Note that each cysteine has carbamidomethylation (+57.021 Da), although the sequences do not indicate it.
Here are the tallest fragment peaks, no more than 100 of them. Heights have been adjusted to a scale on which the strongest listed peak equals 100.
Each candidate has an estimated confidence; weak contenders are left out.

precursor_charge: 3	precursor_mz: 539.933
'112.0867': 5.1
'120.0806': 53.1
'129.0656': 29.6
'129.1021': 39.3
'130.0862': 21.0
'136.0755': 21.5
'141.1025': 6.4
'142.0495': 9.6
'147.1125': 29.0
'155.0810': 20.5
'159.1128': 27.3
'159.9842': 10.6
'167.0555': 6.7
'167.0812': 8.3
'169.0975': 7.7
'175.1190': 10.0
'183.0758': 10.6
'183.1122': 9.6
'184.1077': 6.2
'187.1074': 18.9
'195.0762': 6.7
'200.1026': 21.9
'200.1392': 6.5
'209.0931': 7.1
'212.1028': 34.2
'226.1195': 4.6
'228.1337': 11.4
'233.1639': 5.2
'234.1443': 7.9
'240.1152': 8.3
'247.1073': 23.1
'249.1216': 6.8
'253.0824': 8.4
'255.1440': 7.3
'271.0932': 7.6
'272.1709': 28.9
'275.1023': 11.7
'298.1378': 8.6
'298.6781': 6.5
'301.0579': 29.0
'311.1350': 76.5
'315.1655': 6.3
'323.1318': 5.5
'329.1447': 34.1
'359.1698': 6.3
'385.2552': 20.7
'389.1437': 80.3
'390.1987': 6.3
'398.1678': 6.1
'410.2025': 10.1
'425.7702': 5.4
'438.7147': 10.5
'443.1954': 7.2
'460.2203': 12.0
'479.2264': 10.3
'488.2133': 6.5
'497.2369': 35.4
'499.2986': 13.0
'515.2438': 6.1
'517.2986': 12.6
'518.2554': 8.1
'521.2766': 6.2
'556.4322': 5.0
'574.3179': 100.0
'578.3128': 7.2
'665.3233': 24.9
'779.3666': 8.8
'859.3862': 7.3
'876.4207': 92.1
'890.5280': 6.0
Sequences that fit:
- EAQVSVQPNFQQDK	secure
Mods: none; Chemical formula: C69H108N20O25; Monoisotopic mass: 1616.7794 Da; Cleavages seen: 8 of 13; Species: Homo sapiens; Neutral mass: 1616.777 Da; Peptide ends: one end was not made by the enzyme; Order taken from the database: E1-Q3, V4-S5, V6-Q7, Q12-D13
Assigned peaks: 120.0806 = immonium F, 129.1021 = y_1-H2O, 130.0862 = y_1-NH3, 147.1125 = y_1, 183.0758 = b_2-H2O, 311.1350 = b_3-H2O, 315.1655 = int. QVS, 329.1447 = b_3, 359.1698 = int. PNF, 390.1987 = y_3, 410.2025 = b_4-H2O, 438.7147 = y_7^2, 497.2369 = b_5-H2O, 515.2438 = b_5, 518.2554 = y_4, 665.3233 = y_5, 779.3666 = y_6, 859.3862 = y_7-NH3, 876.4207 = y_7

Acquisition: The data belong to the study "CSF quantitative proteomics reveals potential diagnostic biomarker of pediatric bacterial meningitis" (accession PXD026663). Taxon: Homo sapiens. Digestion enzyme: trypsin. Acquisition was done on Q Exactive. The software merged each recognised isotope cluster into one peak at charge 1.